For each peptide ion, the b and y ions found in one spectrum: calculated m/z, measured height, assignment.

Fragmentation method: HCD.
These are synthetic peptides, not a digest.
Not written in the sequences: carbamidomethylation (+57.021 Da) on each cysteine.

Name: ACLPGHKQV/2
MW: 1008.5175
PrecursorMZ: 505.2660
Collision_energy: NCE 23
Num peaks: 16
232.075 71 b2
246.145 2 y2
333.190 6 y6(2+)
345.159 21 b3
374.240 6 y3
382.697 1 b7(2+)
389.732 12 y7(2+)
446.727 14 b8(2+)
469.747 8 y8(2+)
511.299 3 y4
568.320 5 y5
636.292 4 b6
665.373 100 y6
764.387 7 b7
778.457 29 y7
892.446 1 b8

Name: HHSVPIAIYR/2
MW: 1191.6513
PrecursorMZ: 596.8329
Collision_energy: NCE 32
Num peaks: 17
175.119 13 y1
275.125 58 b2
338.182 1 y2
362.157 5 b3
366.724 1 y6(2+)
451.266 1 y3
461.226 4 b4
522.303 2 y4
528.303 38 y9(2+)
635.388 1 y5
732.440 54 y6
742.399 1 b7
831.509 22 y7
855.484 1 b8
918.541 100 y8
1018.547 1 b9
1055.600 16 y9

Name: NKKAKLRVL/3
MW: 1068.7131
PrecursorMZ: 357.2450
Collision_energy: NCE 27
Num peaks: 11
132.102 12 y1
285.690 7 b5(2+)
314.729 6 y5(2+)
350.247 9 y6(2+)
387.271 28 y3
414.295 65 y7(2+)
478.342 100 y8(2+)
500.355 75 y4
628.450 25 y5
699.488 51 y6
827.583 10 y7

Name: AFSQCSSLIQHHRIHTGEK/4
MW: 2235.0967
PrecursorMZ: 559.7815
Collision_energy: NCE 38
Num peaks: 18
147.113 100 y1
219.113 44 b2
333.177 37 y3
434.225 58 y4
557.797 30 y9(2+)
571.283 35 y5
621.826 34 y10(2+)
644.327 13 y16(3+)
678.368 36 y11(2+)
734.910 43 y12(2+)
778.426 55 y13(2+)
821.942 63 y14(2+)
833.418 15 b14(2+)
840.469 32 y7
901.947 61 b15(2+)
901.958 61 y15(2+)
977.528 36 y8
1114.586 20 y9

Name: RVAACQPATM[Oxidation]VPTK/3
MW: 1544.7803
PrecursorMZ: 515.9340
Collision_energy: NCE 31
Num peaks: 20
147.113 16 y1
199.629 3 b4(2+)
248.160 6 y2
256.177 3 b2
279.644 33 b5(2+)
327.214 24 b3
343.674 7 b6(2+)
345.213 48 y3
346.686 4 y6(2+)
392.200 6 b7(2+)
398.251 91 b4
430.731 53 y8(2+)
444.282 11 y4
478.243 3 b9(2+)
558.282 74 b5
591.317 10 y5
686.340 69 b6
692.365 52 y6
763.402 26 y7
860.455 100 y8

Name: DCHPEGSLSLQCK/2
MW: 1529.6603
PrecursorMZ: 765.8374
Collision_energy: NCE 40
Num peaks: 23
147.113 36 y1
276.065 8 b2
307.143 100 y2
413.124 79 b3
435.202 17 y3
492.198 2 b9(2+)
510.177 2 b4
548.286 16 y4
559.779 2 y10(2+)
635.318 22 y5
639.219 9 b5
696.241 9 b6
708.324 4 y12(2+)
748.402 5 y6
783.273 13 b7
835.434 3 y7
892.456 11 y8
896.357 9 b8
983.389 11 b9
1021.498 4 y9
1096.473 2 b10
1118.551 20 y10
1224.531 2 b11

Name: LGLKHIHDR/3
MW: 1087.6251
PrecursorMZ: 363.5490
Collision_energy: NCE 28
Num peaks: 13
171.113 6 b2
175.119 17 y1
214.106 7 y3(2+)
270.648 8 y4(2+)
339.178 28 y5(2+)
403.225 30 y6(2+)
427.205 33 y3
459.767 18 y7(2+)
488.278 100 y8(2+)
540.289 26 y4
549.351 9 b5
677.348 30 y5
805.443 6 y6

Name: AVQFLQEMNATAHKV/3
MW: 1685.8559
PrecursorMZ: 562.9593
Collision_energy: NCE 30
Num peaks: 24
118.086 17 y1
171.113 94 b2
246.181 44 y2
299.171 59 b3
313.685 6 y6(2+)
370.706 10 y7(2+)
383.240 42 y3
436.226 13 y8(2+)
446.240 32 b4
454.277 26 y4
500.748 21 y9(2+)
555.325 40 y5
559.324 7 b5
564.777 45 y10(2+)
621.319 74 y11(2+)
626.362 35 y6
694.853 100 y12(2+)
740.405 69 y7
758.882 66 y13(2+)
816.425 8 b7
871.445 56 y8
1000.488 73 y9
1128.547 36 y10
1241.631 23 y11

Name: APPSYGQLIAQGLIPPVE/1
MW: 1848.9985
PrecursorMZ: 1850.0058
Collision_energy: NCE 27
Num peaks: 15
441.234 11 y4
516.245 1 b5
701.325 2 b7
724.424 1 y7
814.409 5 b8
852.483 1 y8
923.520 1 y9
927.493 17 b9
998.531 7 b10
1126.589 12 b11
1183.611 4 b12
1296.695 24 b13
1409.779 100 b14
1506.832 2 b15
1702.953 1 b17

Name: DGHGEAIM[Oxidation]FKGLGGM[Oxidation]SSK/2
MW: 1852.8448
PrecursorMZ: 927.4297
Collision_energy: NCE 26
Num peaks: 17
310.115 21 b3
321.177 5 y3
367.136 7 b4
496.179 32 b5
567.216 35 b6
582.255 23 y6
680.300 34 b7
752.361 50 y8
772.876 26 y15(2+)
827.335 21 b8
841.405 53 y16(2+)
869.916 100 y17(2+)
880.456 23 y9
974.404 11 b9
1102.499 22 b10
1174.559 21 y11
1358.681 20 y13

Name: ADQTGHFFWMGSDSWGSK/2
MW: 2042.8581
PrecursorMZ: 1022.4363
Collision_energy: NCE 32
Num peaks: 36
147.113 25 y1
187.071 9 b2
234.145 43 y2
291.166 89 y3
315.130 15 b3
416.178 7 b4
473.199 6 b5
477.246 51 y4
564.278 83 y5
610.258 90 b6
679.305 22 y6
757.326 84 b7
766.337 24 y7
786.340 27 y13(2+)
814.851 11 y14(2+)
823.358 92 y8
865.375 17 y15(2+)
904.395 69 b8
929.404 13 y16(2+)
954.399 82 y9
986.918 7 y17(2+)
1090.474 47 b9
1140.478 89 y10
1221.515 34 b10
1278.536 9 b11
1287.546 100 y11
1365.568 5 b12
1434.615 74 y12
1480.595 19 b13
1567.627 16 b14
1571.674 13 y13
1628.695 18 y14
1729.743 8 y15
1753.706 5 b15
1810.728 4 b16
1897.760 3 b17

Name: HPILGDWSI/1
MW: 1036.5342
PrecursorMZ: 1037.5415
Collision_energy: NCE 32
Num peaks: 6
235.119 100 b2
348.203 34 b3
461.287 41 b4
819.415 22 b7
900.483 26 y8
906.447 32 b8

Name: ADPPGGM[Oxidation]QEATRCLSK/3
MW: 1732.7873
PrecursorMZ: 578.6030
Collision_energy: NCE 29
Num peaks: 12
147.113 7 y1
187.071 10 b2
234.145 3 y2
284.124 3 b3
418.226 2 y7(2+)
546.777 2 y9(2+)
620.295 1 y10(2+)
648.805 2 y11(2+)
677.316 15 y12(2+)
725.842 100 y13(2+)
774.369 60 y14(2+)
835.445 1 y7